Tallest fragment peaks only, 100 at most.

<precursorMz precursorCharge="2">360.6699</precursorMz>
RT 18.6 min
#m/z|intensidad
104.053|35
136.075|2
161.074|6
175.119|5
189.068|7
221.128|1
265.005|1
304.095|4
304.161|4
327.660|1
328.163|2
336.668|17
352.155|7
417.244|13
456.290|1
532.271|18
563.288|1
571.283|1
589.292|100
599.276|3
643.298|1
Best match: MGDLER, 99%
Molecular formula: C28H49N9O11S | Intensity explained: 86% | Bonds covered: 5 of 5 | Neutral mass: 719.325 Da | Order not shown by the fragments: none
Annotated peaks: 104.053 [imm(M)]; 161.074 [a2]; 175.119 [y1]; 189.068 [b2]; 304.095 [b3]; 304.161 [y2]; 352.155 [p-NH3^2]; 417.244 [y3]; 532.271 [y4]; 571.283 [y5-H2O]; 589.292 [y5]

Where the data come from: MS/MS fragmentation: HCD. These are synthetic peptides, not a digest.